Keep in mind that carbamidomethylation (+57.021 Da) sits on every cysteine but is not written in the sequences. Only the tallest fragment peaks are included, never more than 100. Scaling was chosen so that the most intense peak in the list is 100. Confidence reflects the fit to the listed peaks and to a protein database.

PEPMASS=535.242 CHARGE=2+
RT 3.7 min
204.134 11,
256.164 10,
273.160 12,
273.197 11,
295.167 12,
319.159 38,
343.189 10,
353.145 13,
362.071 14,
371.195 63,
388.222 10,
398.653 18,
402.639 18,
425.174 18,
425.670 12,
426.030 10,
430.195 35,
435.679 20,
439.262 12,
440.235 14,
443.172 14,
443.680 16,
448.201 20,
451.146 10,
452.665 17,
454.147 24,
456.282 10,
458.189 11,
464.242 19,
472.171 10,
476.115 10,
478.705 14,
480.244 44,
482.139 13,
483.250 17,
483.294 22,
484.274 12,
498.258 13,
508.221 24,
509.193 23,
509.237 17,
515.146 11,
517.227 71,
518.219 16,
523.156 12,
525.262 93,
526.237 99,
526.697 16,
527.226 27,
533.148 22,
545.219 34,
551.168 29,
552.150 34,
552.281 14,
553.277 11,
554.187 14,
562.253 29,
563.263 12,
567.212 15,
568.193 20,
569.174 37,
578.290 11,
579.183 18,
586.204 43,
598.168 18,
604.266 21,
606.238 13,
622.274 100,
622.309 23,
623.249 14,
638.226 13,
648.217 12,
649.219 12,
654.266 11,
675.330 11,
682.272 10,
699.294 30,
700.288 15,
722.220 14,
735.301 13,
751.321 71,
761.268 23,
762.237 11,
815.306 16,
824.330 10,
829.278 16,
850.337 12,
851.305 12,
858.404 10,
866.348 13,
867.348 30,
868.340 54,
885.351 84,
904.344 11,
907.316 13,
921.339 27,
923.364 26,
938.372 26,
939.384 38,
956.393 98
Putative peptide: IAADLNEDGK with an aluminium ion in place of three protons (+23.958 Da) (unlocalised) [0.90]
From protein: Beta-xylanase (Cthe_1838, A3DGI0)
Taxon: Acetivibrio thermocellus
Peak labels: 204.134 is y2; 256.164 is b3; 319.159 is y3; 371.195 is b4; 398.653 is y7-H2O++; 443.172 is y8++; 454.147 is y4-H2O; 456.282 is a5; 472.171 is y4; 478.705 is y9++; 484.274 is b5; 526.237 is prec-H2O++; 568.193 is y5-H2O; 569.174 is y5-NH3; 586.204 is y5; 682.272 is y6-NH3; 699.294 is y6; 751.321 is b7; 866.348 is b8; 867.348 is y8-H2O; 868.340 is y8-NH3; 885.351 is y8; 923.364 is b9; 938.372 is y9-H2O; 956.393 is y9

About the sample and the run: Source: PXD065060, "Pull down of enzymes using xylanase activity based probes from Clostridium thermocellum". Sample from Acetivibrio thermocellus DSM 2360. Sample conditions: strain: DSM 2360; material: secretome; medium: MTC medium with cellobiose. The peptides come from proteins digested with trypsin. What were the spectra measured on? timsTOF HT.